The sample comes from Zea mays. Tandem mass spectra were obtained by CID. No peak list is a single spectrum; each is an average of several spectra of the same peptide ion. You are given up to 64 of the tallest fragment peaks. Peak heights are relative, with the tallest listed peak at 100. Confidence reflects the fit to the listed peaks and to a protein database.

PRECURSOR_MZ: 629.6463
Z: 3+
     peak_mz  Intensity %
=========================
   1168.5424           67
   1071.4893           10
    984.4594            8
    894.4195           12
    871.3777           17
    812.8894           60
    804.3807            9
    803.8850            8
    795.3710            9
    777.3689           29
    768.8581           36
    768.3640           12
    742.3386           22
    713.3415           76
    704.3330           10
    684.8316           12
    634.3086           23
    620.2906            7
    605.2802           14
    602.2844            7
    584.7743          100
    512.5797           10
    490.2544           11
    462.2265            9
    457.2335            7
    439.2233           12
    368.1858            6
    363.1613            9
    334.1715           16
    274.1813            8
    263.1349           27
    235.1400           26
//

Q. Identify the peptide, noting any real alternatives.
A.
  VYAQGTVPSLEHDSEVR (confident, 99%)

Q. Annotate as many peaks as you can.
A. 235.14 [a2] | 263.13 [b2] | 274.18 [y2] | 334.17 [b3] | 363.16 [y6-NH3++] | 462.23 [b4] | 490.25 [y4] | 584.77 [y10++] | 602.28 [b6-H2O] | 605.28 [y5] | 620.29 [b6] | 634.31 [y11++] | 684.83 [y12++] | 704.33 [y13-H2O++] | 713.34 [y13++] | 742.34 [y6] | 768.36 [y14-H2O++] | 768.86 [y14-NH3++] | 777.37 [y14++] | 803.89 [y15-H2O++] | 804.38 [y15-NH3++] | 812.89 [y15++] | 871.38 [y7] | 894.42 [y16++] | 984.46 [y8] | 1071.49 [y9] | 1168.54 [y10]

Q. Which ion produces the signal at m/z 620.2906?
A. The annotation at m/z 620.2906 is b6, which stands for the first 6 residues (VYAQGT), charge 1+.

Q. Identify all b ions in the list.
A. b2, b3, b4 and b6.

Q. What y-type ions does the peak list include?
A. y2, y4, y5, y6, y7, y8, y9, y10, y11, y12, y13, y14, y15 and y16.

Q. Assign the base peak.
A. m/z 584.7743, ion y10++, the last 10 residues (PSLEHDSEVR), charge 2+.